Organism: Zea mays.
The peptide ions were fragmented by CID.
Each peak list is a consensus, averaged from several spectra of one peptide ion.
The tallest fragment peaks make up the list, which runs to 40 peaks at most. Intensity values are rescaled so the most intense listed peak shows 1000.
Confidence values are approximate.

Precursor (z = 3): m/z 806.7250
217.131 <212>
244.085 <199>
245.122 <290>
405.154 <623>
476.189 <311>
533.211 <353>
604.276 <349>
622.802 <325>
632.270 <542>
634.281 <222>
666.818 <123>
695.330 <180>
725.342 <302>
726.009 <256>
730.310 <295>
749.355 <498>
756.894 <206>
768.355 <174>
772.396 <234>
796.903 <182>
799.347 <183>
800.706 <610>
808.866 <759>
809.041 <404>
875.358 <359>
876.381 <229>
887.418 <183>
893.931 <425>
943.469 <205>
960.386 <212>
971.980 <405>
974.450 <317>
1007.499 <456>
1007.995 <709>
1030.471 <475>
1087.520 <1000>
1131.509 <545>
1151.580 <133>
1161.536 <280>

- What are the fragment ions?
  - a2, 217.13
- int NE, 244.09
- b2, 245.12
- b3, 405.15
- b4, 476.19
- b5, 533.21
- a6, 604.28
- y12 2+, 622.80
- b6, 632.27
- y21 3+, 725.34
- y7, 749.36
- y15 2+, 772.40
- prec-H2O 3+, 800.71
- b8, 875.36
- y17 2+, 893.93
- y18 2+, 943.47
- y19 2+, 971.98
- b9, 974.45
- y20 2+, 1007.50
- y20 2+ 13C, 1008.00
- y10, 1030.47
- y21 2+, 1087.52
- y11, 1131.51

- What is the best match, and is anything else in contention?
  PFC(cam)AGVNEVSLLTGSHTDVEASK
ID confidence: near certain, 99%